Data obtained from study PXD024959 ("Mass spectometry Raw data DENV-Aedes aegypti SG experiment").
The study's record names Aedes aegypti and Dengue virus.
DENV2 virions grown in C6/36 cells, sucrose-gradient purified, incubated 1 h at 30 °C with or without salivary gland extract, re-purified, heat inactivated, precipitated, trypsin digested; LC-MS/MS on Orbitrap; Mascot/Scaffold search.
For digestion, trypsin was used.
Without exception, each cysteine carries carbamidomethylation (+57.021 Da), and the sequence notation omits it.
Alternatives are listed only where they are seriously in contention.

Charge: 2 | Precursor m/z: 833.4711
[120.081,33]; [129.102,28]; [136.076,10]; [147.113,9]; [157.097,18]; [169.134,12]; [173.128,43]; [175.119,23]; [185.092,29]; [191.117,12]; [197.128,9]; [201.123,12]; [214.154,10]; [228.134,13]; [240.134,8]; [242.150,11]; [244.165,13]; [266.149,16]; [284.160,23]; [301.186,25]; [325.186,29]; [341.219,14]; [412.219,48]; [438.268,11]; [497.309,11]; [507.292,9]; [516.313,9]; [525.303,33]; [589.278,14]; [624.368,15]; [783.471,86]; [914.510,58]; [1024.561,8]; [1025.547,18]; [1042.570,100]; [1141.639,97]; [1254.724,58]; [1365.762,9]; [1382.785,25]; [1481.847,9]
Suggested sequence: SPVQLVQMPAVIVER
Posterior probability: 99%
Molecular formula: C74H128N20O21S
Calculated monoisotopic mass: 1664.9284 Da
Mass error: -0.4 ppm
Share of listed intensity explained: 80%
Observed mass: 1664.928 Da
Fragment ions: {"157.10": "a2", "169.13": "int. PV-CO", "175.12": "y1", "185.09": "b2", "197.13": "int. PV", "214.15": "int. QL-CO", "228.13": "int. VQ", "242.15": "int. QL", "266.15": "b3-H2O", "284.16": "b3", "325.19": "int. PVQ", "341.22": "int. VQL", "412.22": "b4", "438.27": "int. PVQL", "497.31": "a5", "507.29": "b5-H2O", "516.31": "y4", "525.30": "b5", "624.37": "b6", "783.47": "y7", "914.51": "y8", "1024.56": "y9-H2O", "1025.55": "y9-NH3", "1042.57": "y9", "1141.64": "y10", "1254.72": "y11", "1365.76": "y12-NH3", "1382.79": "y12", "1481.85": "y13"}